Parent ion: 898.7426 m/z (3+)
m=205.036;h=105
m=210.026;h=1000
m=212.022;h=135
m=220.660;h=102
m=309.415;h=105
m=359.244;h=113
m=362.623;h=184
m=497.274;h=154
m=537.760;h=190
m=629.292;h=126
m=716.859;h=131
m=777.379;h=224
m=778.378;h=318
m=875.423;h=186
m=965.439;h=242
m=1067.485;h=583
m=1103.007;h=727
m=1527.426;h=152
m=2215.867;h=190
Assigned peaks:
359.244,y3 +AIR
537.760,y9 2+
965.439,y16 2+
1067.485,y18 2+ +GF
1103.007,y19 2+ +A
497.274,b5-CH4SO
Candidate: VDM(+15.99)KAGFAFVYMEDERDAEDAIR
Assignment confidence: tentative
Next best: none found

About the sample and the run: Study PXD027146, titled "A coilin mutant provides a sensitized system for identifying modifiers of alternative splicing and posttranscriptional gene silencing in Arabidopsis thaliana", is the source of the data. Origin (species): Arabidopsis thaliana. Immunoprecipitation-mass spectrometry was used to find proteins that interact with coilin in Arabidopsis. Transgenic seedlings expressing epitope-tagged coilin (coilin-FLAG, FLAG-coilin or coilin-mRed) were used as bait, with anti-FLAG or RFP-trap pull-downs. Proteins were cut into peptides with trypsin. Fragmentation by HCD; spectra measured on Q Exactive.